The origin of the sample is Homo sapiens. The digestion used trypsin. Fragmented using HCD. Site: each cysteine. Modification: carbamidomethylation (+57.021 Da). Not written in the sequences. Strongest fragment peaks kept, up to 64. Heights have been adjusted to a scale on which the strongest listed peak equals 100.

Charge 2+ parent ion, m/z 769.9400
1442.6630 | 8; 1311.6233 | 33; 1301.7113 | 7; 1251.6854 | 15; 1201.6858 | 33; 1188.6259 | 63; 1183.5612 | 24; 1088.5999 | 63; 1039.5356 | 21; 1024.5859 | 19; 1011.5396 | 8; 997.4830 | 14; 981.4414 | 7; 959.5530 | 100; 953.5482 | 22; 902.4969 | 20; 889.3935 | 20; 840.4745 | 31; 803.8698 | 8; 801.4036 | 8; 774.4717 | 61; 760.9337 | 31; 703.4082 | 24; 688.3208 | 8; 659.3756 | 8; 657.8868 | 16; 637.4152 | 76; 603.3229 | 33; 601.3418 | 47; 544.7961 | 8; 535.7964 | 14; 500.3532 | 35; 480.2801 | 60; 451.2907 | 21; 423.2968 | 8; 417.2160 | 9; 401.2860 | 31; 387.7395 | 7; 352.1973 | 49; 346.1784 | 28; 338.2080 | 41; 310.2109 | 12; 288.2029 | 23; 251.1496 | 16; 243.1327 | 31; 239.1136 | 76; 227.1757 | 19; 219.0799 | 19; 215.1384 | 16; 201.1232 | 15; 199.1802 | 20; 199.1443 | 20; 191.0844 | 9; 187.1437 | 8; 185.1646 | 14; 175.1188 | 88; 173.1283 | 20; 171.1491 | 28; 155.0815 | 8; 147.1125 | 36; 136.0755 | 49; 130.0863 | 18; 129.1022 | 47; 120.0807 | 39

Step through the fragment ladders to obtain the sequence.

Precursor (2+) at m/z 769.9400: neutral mass 1537.865 Da.

Reading from the C-terminal end, the y series starts at water plus a proton (19.018):
y1 175.1188: +156.1010 = R
y2 288.2029: +113.0841 = L/I
y3 401.2860: +113.0831 = L/I
y4 500.3532: +99.0672 = V
y5 637.4152: +137.0620 = H
y6 774.4717: +137.0565 = H
y8 959.5530: +185.0813 = a gap that could be A + N, or G + Q
y9 1088.5999: +129.0469 = E
y10 1201.6858: +113.0859 = L/I
Remaining mass between the last y ion and MH+: 337.19 = a gap of unknown composition

b series, read from the N-terminus, starting from a proton (1.007):
b(n) 338.2080: +337.2007 = a gap of unknown composition
b(n) 451.2907: +113.0827 = L/I
b(n) 1039.5356: +588.2449 = a gap of unknown composition
b(n) 1251.6854: +212.1498 = a gap that could be L/I + V
Step from the final b ion to the whole peptide (MH+ - H2O): 269.18 = a gap that could be L/I + R

Reading, N- to C-terminus: [337.2007]LE[185.0813]HHVLLR (unresolved stretches are given as masses). Any L could be I.

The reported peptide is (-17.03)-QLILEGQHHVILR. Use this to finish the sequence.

(-17.03)-QLI accounts for the 337.2007 gap (calc. 337.200).
GQ accounts for the 185.0813 gap (calc. 185.080).
The whole peptide comes to 1537.873 Da, against 1537.865 measured.

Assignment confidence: 0.99
Ion assignments: [(175.12, "y1"), (199.18, "int(LI-28)"), (215.14, "int(LE-28)"), (227.18, "int(LI)"), (243.13, "int(LE)"), (288.20, "y2"), (310.21, "a3"), (338.21, "b3"), (387.74, "y6^2+"), (401.29, "y3"), (423.30, "a4"), (451.29, "b4"), (480.28, "y8^2+"), (500.35, "y4"), (535.80, "y9-18^2+"), (544.80, "y9^2+"), (601.34, "y10^2+"), (637.42, "y5"), (657.89, "y11^2+"), (760.93, "prec-18^2+"), (774.47, "y6"), (959.55, "y8"), (1011.54, "a9"), (1039.54, "b9"), (1088.60, "y9"), (1201.69, "y10"), (1251.69, "b11")]